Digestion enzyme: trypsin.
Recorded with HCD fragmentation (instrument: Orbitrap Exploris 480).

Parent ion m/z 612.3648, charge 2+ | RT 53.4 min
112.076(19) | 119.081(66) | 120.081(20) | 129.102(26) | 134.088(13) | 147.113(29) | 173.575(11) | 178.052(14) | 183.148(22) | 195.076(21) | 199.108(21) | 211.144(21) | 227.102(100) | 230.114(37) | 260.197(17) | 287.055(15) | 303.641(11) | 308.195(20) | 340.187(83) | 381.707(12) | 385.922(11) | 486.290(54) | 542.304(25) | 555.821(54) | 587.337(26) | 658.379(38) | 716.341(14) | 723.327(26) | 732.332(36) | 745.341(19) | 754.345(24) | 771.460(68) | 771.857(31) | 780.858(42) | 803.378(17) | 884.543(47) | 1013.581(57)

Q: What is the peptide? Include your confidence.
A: LPEILATPELK - 99%

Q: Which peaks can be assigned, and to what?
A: y1-H2O 129.102 | y1 147.113 | a2 183.148 | int(TP) 199.108 | b2 211.144 | int(PE) 227.102 | y2 260.197 | b3 340.187 | y4 486.290 | y10 2+ 555.821 | y5 587.337 | y6 658.379 | y7 771.460 | y8 884.543 | y9 1013.581

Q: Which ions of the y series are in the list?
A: y1, y2, y4, y5, y6, y7, y8, y9 and y10.

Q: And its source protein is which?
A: BnaA09g26710D protein (BnaA09g26710D, A0A078GIL7, Brassica napus), residues 125 to 135.